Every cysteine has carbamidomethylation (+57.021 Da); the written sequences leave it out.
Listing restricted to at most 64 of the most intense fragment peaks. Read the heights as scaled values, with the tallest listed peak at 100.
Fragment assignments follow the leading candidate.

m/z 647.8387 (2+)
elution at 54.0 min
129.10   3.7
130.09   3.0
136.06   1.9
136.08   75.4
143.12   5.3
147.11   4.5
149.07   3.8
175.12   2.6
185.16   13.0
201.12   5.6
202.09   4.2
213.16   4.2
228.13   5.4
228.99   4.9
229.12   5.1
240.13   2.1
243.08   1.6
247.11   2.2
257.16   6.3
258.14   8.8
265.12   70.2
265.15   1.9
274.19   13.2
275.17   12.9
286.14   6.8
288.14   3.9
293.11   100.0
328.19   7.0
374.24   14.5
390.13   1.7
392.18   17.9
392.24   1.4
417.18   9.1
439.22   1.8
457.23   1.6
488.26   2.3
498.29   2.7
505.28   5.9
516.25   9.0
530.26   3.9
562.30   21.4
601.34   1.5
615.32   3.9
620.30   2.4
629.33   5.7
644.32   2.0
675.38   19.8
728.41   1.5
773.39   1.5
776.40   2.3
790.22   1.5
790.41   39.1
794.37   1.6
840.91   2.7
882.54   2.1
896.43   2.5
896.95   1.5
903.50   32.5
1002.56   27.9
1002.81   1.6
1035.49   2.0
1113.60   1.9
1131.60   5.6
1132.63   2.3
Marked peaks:
y(1)-H2O 129.10
y(1)-NH3 130.09
imm(Y) 136.08
y(1) 147.11
VI-CO internal 185.16
EV-CO internal 201.12
VI internal 213.16
VQ internal 228.13
EV internal 229.12
y(2)-H2O 257.16
y(2)-NH3 258.14
a(2) 265.12
y(2) 275.17
DIG internal 286.14
GMV internal 288.14
b(2) 293.11
VID internal 328.19
y(3) 374.24
b(3) 392.18
DIGM internal 417.18
EVID internal 457.23
y(4)-NH3 488.26
y(4) 505.28
y(5) 562.30
b(5) 620.30
y(6) 675.38
y(7)-NH3 773.39
y(8) 903.50
y(9) 1002.56
y(10)-H2O 1113.60
y(10) 1131.60
Candidates:
- YEVIDIGMVQK | high
Precursor mass error: -0.8 ppm; Matched intensity: 78%; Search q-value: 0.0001

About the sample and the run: Sample conditions: organism: Metallosphaera javensis; material: whole cells; treatment: none (host monoculture). Digested with trypsin. Acquisition details: instrument Orbitrap Exploris 480, fragmentation HCD.